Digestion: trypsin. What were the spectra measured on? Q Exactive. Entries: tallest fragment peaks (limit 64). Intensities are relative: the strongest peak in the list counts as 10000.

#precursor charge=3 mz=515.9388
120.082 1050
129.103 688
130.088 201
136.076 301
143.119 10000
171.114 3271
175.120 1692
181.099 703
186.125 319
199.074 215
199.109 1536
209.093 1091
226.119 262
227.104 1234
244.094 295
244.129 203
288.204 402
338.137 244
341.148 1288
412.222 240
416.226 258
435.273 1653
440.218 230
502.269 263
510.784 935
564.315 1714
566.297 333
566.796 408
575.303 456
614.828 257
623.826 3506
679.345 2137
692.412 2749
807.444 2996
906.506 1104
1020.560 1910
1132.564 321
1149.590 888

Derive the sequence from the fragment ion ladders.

The precursor ion at m/z 515.9388 carries charge 3+, so its neutral mass is 1544.795 Da.

y ladder from the C-terminus, baseline water + proton = 19.018:
y1 175.120: +156.102 = R
y2 288.204: +113.084 = L/I
y3 435.273: +147.069 = F
y4 564.315: +129.042 = E
y5 692.412: +128.097 = K
y6 807.444: +115.032 = D
y7 906.506: +99.062 = V
y8 1020.560: +114.054 = N
y9 1149.590: +129.030 = E
Remainder from the last y ion to MH+: 396.21 = a stretch of undetermined residues

Reading, N- to C-terminus: <gap 396.21>ENVDKEFLR (unresolved stretches are given as masses). L = Leu or Ile.

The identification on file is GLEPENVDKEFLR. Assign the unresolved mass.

396.21: GLEP, 396.201 by calculation
Calculated mass 1544.783 Da; observed 1544.795 Da.

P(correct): 0.99
Peak annotations:
120.082 → immonium F
143.119 → a2
171.114 → b2
175.120 → y1
199.109 → int. EP-CO
209.093 → int. EP-H2O
227.104 → int. EP
244.094 → int. EN
244.129 → int. DK
288.204 → y2
341.148 → int. PEN
435.273 → y3
440.218 → int. PENV
502.269 → y8-NH3^2
510.784 → y8^2
564.315 → y4
566.297 → y9-H2O^2
566.796 → y9-NH3^2
575.303 → y9^2
614.828 → y10-H2O^2
623.826 → y10^2
679.345 → y11-H2O^2
692.412 → y5
807.444 → y6
906.506 → y7
1020.560 → y8
1132.564 → y9-NH3
1149.590 → y9